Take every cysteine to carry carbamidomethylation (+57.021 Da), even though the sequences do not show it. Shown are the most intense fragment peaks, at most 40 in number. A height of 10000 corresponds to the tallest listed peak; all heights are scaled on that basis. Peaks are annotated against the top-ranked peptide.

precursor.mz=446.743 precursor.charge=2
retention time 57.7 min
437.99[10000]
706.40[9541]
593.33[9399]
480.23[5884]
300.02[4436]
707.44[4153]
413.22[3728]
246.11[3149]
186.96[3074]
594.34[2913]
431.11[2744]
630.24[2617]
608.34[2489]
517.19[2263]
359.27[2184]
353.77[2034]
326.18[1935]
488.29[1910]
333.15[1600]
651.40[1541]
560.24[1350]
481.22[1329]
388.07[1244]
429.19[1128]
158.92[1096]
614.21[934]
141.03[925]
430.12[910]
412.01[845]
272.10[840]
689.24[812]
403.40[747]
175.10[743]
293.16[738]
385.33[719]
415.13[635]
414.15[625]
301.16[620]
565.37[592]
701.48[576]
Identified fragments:
- y3 +EGK, 333.15
- y4 +F, 480.23
- y5 +L, 593.33
- y6 +I, 706.40
- y6 2+, 353.77
- b2 +GE, 186.96
- b3 +I, 300.02
- b4 +L, 413.22
- b5 +F, 560.24
- b6 +E, 689.24
- a3, 272.10
- a4, 385.33
- parent-H2O 2+, 437.99
- b4 M+1, 414.15
- y4 M+1, 481.22
- y5 M+1, 594.34
- y6 M+1, 707.44
Peptide: GEILFEGK - secure, 99%
Modified residues: none
Elemental formula: C41H65N9O13
Theoretical neutral mass: 891.4702 Da
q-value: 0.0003
Protein's organism: Bacillus subtilis
Precursor neutral mass: 891.471 Da

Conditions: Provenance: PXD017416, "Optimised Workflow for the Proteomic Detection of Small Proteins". Organism of origin: Bacillus subtilis subsp. subtilis str. 168. Sample conditions: strain: 168 trp+; material: cells; extract: trypsin digest; method: LTQ Orbitrap Elite, CID. Proteolysis: trypsin. Fragmentation was carried out by CID. Fragment masses are of low resolution, good to about 0.5 m/z.